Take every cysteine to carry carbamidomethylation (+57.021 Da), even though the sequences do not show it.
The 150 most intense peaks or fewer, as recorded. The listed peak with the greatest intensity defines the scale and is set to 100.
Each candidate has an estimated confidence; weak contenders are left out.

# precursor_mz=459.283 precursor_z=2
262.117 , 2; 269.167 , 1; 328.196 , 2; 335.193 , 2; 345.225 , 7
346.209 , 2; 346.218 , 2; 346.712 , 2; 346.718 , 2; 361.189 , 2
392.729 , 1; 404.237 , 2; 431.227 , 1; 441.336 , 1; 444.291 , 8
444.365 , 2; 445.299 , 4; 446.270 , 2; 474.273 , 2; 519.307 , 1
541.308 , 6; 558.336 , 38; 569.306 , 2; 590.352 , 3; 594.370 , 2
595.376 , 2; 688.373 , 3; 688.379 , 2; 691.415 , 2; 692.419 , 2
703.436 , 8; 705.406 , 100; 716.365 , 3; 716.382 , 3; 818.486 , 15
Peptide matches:
1) VLFNVVAR: confident, 99%
Mods: none
Calculated monoisotopic mass: 916.5494 Da
Precursor neutral mass: 916.551 Da
Fragment matches:
705.41	y6
558.34	y5
818.49	y7
444.29	y4
345.23	y3
541.31	y5-17
361.19	int(FNV)
474.27	b4
688.38	y6-17
262.12	int(FN)
328.20	y3-17

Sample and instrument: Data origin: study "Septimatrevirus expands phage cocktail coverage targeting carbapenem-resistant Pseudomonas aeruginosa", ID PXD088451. Proteins extracted in SDT buffer at 95°C, FASP digestion with trypsin, peptides extracted with formic acid/acetonitrile into PEG-preloaded vials; nanoLC (RSLC, 2-column, 108 min) DDA on timsTOF HT. Peptides were produced with trypsin as the protease. The instrument used was timsTOF HT.